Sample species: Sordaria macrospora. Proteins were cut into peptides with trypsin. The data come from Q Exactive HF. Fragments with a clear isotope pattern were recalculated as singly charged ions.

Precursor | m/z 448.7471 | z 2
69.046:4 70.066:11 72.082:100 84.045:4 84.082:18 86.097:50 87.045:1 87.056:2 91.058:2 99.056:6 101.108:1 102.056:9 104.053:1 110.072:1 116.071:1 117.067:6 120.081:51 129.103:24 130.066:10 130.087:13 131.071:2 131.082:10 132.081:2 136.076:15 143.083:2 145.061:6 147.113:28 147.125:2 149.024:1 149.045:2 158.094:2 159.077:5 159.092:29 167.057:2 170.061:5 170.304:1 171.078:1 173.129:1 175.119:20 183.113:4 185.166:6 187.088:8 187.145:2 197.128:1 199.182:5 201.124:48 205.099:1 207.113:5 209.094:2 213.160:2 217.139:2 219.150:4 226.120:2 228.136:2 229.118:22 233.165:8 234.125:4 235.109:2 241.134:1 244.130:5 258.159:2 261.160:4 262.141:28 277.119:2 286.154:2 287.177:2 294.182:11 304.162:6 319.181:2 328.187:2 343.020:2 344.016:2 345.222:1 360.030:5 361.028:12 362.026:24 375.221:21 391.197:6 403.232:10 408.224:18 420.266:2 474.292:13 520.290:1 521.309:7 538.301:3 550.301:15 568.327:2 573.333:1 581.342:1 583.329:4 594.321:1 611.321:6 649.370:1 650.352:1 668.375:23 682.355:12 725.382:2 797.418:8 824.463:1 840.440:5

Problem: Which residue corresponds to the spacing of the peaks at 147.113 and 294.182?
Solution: A gap of 147.069 fits phenylalanine (F), residue mass 147.068.

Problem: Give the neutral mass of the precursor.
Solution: Evaluating 2 × (m/z − 1.00728) gives 895.480 Da.

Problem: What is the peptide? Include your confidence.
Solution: VEFINFK 99%

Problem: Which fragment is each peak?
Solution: 72.08 (Imm-V), 84.05 (Imm-E-18), 84.08 (Imm-K-17), 86.10 (Imm-L/I), 87.06 (Imm-N), 101.11 (Imm-K), 102.06 (Imm-E), 120.08 (Imm-F), 129.10 (y_1-18), 130.09 (y_1-17), 147.11 (y_1), 201.12 (a_2), 228.14 (internal IN), 229.12 (b_2), 261.16 (y_4^2), 277.12 (internal EF), 294.18 (y_2), 391.20 (y_3-17), 408.22 (y_3), 521.31 (y_4), 668.38 (y_5), 797.42 (y_6)

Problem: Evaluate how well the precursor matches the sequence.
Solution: We calculate m/z 448.7475, so the error is -0.8 ppm.